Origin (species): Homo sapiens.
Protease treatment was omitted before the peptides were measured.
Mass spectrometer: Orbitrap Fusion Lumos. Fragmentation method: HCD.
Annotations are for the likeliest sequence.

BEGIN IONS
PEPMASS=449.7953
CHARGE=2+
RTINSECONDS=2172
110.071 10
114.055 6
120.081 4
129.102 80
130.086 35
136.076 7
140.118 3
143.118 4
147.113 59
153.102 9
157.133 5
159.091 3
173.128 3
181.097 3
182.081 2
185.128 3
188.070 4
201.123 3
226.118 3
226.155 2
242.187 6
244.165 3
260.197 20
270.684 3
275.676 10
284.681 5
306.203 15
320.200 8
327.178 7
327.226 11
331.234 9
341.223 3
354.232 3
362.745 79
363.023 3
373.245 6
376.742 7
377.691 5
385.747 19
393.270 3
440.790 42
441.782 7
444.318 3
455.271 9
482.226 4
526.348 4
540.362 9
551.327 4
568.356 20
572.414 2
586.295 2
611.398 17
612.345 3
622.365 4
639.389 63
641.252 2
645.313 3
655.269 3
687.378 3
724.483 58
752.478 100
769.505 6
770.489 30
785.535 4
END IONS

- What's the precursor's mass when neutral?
  Take the m/z, subtract 1.00728, multiply what remains by 2, and you get 897.576 Da.

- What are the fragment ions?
  y1 = 147.113 | y2 = 260.197 | y3 = 331.234 | y4 = 444.318 | y5 = 572.414 | y7 = 785.535 | y7 2+ = 393.270 | b1 = 114.055 | b3 = 327.178 | b4 = 455.271 | b5 = 568.356 | b5 2+ = 284.681 | b6 = 639.389 | b6 2+ = 320.200 | b7 = 752.478 | b7 2+ = 376.742 | y1-H2O = 129.102 | y1-NH3 = 130.086 | y2-H2O = 242.187 | b5-NH3 = 551.327 | b5-H2O 2+ = 275.676 | b6-NH3 = 622.365 | a5 = 540.362 | a6 = 611.398 | a7 = 724.483 | p-H2O 2+ = 440.790 | internal-LA-CO = 157.133 | internal-LA = 185.128

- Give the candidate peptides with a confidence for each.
  (+42.01)-AGRKLALK (prob. 0.99)

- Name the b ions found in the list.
  b1, b3, b4, b5, b6 and b7.